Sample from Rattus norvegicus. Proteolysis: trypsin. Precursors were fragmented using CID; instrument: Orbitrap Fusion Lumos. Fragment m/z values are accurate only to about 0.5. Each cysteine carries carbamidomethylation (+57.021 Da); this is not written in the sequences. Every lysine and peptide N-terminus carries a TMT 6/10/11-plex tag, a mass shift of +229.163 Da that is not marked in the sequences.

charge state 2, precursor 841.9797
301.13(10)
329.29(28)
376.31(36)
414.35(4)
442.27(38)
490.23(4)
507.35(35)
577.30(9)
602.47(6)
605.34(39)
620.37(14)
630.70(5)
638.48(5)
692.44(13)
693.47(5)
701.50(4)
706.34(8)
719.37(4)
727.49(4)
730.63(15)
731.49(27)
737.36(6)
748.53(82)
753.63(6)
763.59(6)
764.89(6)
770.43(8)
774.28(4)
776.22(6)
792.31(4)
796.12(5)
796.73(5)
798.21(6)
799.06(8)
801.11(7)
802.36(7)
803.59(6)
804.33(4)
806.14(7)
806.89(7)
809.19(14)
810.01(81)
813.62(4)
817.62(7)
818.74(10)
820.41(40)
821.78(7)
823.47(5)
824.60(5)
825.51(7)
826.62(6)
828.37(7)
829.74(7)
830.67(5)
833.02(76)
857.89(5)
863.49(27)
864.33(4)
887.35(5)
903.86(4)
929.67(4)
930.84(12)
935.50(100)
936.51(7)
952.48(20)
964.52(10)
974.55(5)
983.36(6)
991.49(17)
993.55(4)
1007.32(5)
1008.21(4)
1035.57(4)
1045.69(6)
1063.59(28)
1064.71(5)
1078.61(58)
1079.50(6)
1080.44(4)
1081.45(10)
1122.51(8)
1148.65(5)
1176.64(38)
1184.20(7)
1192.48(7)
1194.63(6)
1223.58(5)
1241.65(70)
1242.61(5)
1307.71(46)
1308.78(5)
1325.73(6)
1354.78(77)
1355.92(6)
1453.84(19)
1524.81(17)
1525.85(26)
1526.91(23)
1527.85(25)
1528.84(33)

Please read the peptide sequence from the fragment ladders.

In neutral form, the 2+ precursor at m/z 841.9797 has a mass of 1681.945 Da.

The y ions, taken from the C-terminus, build up from water plus a proton (19.018):
y1 376.31: +357.29 = K(+229.16)
y2 507.35: +131.04 = M
y3 620.37: +113.02 = L/I
y4 748.53: +128.16 = Q
y5 863.49: +114.96 = D
y6 991.49: +128.00 = Q
y7 1078.61: +87.12 = S
y8 1241.65: +163.04 = Y
y9 1354.78: +113.13 = L/I
Mass difference, last y ion to MH+: 328.17 = V with the terminal +229.16

Beginning at a proton (1.007), read the b ions from the N-terminus:
b1 329.29: +328.28 = V with the terminal +229.16
b2 442.27: +112.98 = L/I
b3 605.34: +163.07 = Y
b4 692.44: +87.10 = S
b5 820.41: +127.97 = Q
b6 935.50: +115.09 = D
b7 1063.59: +128.09 = Q
b8 1176.64: +113.05 = L/I
b9 1307.71: +131.07 = M
What remains between the final b ion and the whole peptide (MH+, less water)? 357.23 = K(+229.16)

With a calculated mass of 1681.948 Da, VIYSQDQIMK is the matched peptide. Note that the steps do not separate L from I.

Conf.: 99%
Matched peaks: 376.31 -> y1; 507.35 -> y2; 620.37 -> y3; 748.53 -> y4; 863.49 -> y5; 991.49 -> y6; 1078.61 -> y7; 1241.65 -> y8; 1354.78 -> y9; 329.29 -> b1; 442.27 -> b2; 605.34 -> b3; 692.44 -> b4; 820.41 -> b5; 935.50 -> b6; 1063.59 -> b7; 1176.64 -> b8; 1307.71 -> b9; 490.23 -> y2-NH3; 602.47 -> y3-H2O; 731.49 -> y4-NH3; 974.55 -> y6-NH3; 1223.58 -> y8-H2O; 301.13 -> a1; 414.35 -> a2; 577.30 -> a3; 1035.57 -> a7; 1148.65 -> a8; 833.02 -> precursor-H2O++; 693.47 -> b4 13C; 864.33 -> y5 13C; 936.51 -> b6 13C; 1064.71 -> b7 13C; 1079.50 -> y7 13C; 1242.61 -> y8 13C; 1308.78 -> b9 13C; 1355.92 -> y9 13C